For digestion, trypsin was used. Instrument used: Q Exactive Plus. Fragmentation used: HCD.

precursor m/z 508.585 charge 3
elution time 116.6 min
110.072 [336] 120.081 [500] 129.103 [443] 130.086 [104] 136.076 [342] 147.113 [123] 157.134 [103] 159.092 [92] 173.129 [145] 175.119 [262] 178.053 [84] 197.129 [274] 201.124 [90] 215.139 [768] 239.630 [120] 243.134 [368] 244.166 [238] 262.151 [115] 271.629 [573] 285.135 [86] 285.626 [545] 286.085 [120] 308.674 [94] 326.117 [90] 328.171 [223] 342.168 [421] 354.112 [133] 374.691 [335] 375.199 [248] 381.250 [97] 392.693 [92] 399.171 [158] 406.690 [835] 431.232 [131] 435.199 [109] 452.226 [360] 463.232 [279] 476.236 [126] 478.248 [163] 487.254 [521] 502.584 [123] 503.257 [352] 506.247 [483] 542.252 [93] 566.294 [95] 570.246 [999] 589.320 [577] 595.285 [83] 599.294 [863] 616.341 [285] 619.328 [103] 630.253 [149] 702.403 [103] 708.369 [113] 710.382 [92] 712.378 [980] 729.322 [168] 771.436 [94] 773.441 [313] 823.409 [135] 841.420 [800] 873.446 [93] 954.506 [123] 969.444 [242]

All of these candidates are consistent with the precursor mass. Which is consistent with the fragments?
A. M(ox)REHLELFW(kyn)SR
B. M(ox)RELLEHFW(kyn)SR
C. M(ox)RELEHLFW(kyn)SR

A, peptide M(ox)REHLELFW(kyn)SR. The b and y ion matches total 12 for A, 5 for B and 7 for C.

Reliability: strong
Fragment ions:
- 175.12: y1
- 262.15: y2
- 452.23: y3
- 599.29: y4
- 712.38: y5
- 841.42: y6
- 954.51: y7
- 570.25: b4
- 285.63: b4++
- 342.17: b5++
- 406.69: b6++
- 463.23: b7++
- 435.20: y3-NH3
- 823.41: y6-H2O
- 506.25: b4-CH4SO
- 619.33: b5-CH4SO
- 542.25: a4
- 487.25: precursor-CH4SO+++
- 502.58: precursor-H2O+++
- 215.14: int. LE-CO
- 243.13: int. LE
- 110.07: imm H
- 120.08: imm F
- 159.09: imm W